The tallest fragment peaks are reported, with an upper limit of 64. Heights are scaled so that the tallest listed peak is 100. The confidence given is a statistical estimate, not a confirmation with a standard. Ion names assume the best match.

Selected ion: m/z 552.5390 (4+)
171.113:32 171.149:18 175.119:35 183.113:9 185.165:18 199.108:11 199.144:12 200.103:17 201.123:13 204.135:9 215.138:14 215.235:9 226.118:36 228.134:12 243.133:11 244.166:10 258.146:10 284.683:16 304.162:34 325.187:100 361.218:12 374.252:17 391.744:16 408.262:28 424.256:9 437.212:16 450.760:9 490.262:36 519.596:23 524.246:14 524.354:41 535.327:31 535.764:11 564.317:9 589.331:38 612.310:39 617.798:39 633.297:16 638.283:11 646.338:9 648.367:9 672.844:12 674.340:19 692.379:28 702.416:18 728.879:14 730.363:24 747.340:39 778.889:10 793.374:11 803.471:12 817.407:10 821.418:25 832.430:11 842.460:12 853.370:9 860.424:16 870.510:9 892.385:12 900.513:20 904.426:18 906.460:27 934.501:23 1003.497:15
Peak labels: 175.12 (y1), 228.13 (b3), 424.26 (b5-H2O), 437.21 (y3), 524.25 (y4), 564.32 (b11++), 638.28 (y5), 842.46 (b16++), 853.37 (y7)
Putative peptide: GAVLTHANLLHQVSQNSFDR (highly likely)
Mods: none
Calculated mass: 2206.1243 Da
Precursor mass error: +1.2 ppm
Intensity explained: 10%
Backbone bonds with an ion: 7 of 19
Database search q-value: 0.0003
Protein match: Long chain acyl-CoA synthetase (LACS, D7FZ64)
Position in protein: 261-280
Taxon: Ectocarpus siliculosus
Order taken from the database: G1-V3, L4-H11, Q12-V13, S14-Q15, F18-D19

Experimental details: The sample analysed here came from Ectocarpus siliculosus. Sample details: strain: Ec32; material: histones from isolated nuclei; extract: acid-extracted histones, SDS-PAGE gel band, protease digest. Protein digestion was performed with trypsin. Instrument: Q Exactive HF-X (fragmentation by HCD).